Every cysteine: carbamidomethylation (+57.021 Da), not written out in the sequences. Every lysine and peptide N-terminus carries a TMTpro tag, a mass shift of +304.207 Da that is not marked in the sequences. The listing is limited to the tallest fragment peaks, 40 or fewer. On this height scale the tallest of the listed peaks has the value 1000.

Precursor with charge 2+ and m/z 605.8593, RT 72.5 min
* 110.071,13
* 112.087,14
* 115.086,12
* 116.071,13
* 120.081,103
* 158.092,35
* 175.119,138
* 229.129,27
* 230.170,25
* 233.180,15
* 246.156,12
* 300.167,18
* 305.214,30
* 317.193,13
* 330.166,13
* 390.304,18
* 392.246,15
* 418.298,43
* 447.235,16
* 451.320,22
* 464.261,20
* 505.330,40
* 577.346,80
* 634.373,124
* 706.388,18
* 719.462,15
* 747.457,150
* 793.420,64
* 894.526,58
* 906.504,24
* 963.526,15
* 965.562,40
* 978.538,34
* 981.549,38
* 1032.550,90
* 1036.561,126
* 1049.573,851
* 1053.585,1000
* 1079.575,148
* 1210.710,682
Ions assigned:
y1 +R 175.119
y2 +A 246.156
y3 +A 317.193
y4 +F 464.261
y5 +I 577.346
y6 +E 706.388
y7 +S 793.420
b1 +L 418.298
b2 +S 505.330
b3 +E 634.373
b4 +I 747.457
b5 +F 894.526
b6 +A 965.562
y1-NH3 158.092
y2-NH3 229.129
y3-NH3 300.167
y4-NH3 447.235
a1 390.304
a4 719.462
parent 1210.710
int(SEI) 330.166
imm(R-NH3) 112.087
imm(F) 120.081
whole tag 305.214
Candidate peptides:
- LSEIFAAR [0.99]
Modifications: only the fixed ones
Chemical formula: C49[13C]7H92N12[15N]2O15
Monoisotopic mass: 1209.7042 Da
Error: -0.1 ppm
Share of listed intensity explained: 42%
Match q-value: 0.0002
Neutral mass: 1209.704 Da

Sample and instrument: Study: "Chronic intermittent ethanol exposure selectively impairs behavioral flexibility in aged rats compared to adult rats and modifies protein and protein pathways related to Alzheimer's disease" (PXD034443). Organism: Rattus norvegicus. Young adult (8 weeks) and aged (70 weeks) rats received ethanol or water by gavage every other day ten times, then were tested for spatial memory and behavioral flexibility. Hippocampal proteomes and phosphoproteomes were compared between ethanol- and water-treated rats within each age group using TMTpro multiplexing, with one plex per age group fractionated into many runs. Recorded for this sample: material: hippocampus; time: aged (70 weeks old at start); tmt mix: ethanol gavage and water gavage rats; fraction: 14. Digestion enzyme: trypsin. MS used: Q Exactive HF.